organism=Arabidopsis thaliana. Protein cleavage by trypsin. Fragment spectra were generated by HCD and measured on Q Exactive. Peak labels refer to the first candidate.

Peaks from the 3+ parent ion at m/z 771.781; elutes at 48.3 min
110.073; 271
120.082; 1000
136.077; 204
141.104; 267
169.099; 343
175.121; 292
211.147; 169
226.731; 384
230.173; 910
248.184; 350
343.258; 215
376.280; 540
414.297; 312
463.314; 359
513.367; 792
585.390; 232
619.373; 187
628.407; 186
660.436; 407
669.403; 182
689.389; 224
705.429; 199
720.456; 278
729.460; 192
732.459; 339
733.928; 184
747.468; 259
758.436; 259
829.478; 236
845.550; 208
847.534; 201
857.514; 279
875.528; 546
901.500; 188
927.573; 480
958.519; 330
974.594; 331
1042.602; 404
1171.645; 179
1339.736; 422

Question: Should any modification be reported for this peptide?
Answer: Yes, it bears a TMT 6/10/11-plex tag on the N-terminus and deamidation on N11.

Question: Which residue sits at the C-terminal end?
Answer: Arginine, symbol R.

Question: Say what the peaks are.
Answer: F immonium at 120.082, int PA-28 at 141.104, int PA at 169.099, y1 at 175.121, tag ion at 230.173, b1 at 343.258, b2 at 414.297, b3 at 513.367, b4 at 660.436, b5-18 at 729.460, b5 at 747.468, a6 at 847.534, b6-18 at 857.514, b6 at 875.528, y8 at 927.573, b7 at 974.594, y9 at 1042.602, y10 at 1171.645, y12 at 1339.736

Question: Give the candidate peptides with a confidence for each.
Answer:
1. [+229.1629]-IAVFSQVPAEN[+0.9840]GELIQVLR	99%